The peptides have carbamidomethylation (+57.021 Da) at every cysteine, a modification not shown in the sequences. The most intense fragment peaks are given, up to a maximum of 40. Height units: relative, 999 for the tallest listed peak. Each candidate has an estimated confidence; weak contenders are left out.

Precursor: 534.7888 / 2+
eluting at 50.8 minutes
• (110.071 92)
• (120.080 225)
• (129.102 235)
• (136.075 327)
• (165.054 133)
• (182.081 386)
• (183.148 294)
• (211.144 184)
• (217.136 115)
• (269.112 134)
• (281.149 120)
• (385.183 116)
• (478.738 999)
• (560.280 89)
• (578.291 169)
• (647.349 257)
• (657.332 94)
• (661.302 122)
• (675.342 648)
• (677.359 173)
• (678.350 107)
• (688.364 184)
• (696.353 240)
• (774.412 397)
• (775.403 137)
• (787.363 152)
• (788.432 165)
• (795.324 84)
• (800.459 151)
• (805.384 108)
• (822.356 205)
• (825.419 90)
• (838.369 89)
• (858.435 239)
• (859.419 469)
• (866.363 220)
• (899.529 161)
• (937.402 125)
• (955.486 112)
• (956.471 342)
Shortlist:
  LPPEHTIVY [firm, 99%]
Calculated mass: 1067.5651 Da; Mass error: -2.0 ppm; Measured neutral mass: 1067.563 Da; Stretches of unproven order: P3-T6
Annotated peaks: 182.081 y1, 281.149 y2, 858.435 y7, 955.486 y8, 211.144 b2, 675.342 b6, 788.432 b7, 657.332 b6-H2O, 183.148 a2, 647.349 a6, 578.291 internal PEHTI, 677.359 internal PEHTIV, 110.071 imm(H), 136.075 imm(Y)
Likely co-fragmented peptide: IPYGKEISY, 2+, precursor 535.28. Ions: 269.112 y2, 688.364 b6, 696.353 y6, 859.419 y7, 956.471 y8

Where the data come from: Experimental condition: organism: Homo sapiens infected with Mycobacterium bovis BCG; strain: THP-1; material: macrophage-like cells (PMA-differentiated); treatment: infection with BCG-GFP; extract: HLA class I-bound peptides (W6/32 immunoprecipitation); fraction: pooled odd HPLC fractions. The peptides under study were measured in the absence of a protease digestion step. The data come from Orbitrap Fusion Lumos.